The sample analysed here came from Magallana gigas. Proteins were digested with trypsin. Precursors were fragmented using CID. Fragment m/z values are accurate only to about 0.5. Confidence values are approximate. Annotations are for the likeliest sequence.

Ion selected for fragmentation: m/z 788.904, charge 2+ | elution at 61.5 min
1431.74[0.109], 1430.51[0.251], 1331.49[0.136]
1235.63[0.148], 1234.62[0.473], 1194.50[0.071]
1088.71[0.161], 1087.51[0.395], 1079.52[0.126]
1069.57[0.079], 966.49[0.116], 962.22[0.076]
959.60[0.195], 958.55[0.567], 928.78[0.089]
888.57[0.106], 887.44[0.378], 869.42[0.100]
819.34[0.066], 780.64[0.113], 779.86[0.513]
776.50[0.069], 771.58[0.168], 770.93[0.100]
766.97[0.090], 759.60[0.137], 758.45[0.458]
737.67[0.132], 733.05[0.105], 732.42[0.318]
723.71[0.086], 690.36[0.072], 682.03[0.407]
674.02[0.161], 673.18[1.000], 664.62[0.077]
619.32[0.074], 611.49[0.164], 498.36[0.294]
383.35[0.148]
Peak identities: 383.35 y3 +HVK, 498.36 y4 +D, 611.49 y5 +L, 758.45 y6 +F, 887.44 y7 +E, 958.55 y8 +A, 1087.51 y9 +E, 1234.62 y10 +F, 682.03 y11^2+ +Q, 732.42 y12^2+ +T, 619.32 b5, 690.36 b6 +A, 819.34 b7 +E, 966.49 b8 +F, 1079.52 b9 +L, 1194.50 b10 +D, 869.42 y7-H2O, 1069.57 y9-H2O, 779.86 precursor-H2O^2+, 759.60 y6 M+1, 888.57 y7 M+1, 959.60 y8 M+1, 1235.63 y10 M+1
Peptide matches:
  ITQFEAEFLDHVK: firm, 99%
Elemental formula: C73H109N17O22 | Bonds covered: 10 of 12 | Observed mass: 1575.793 Da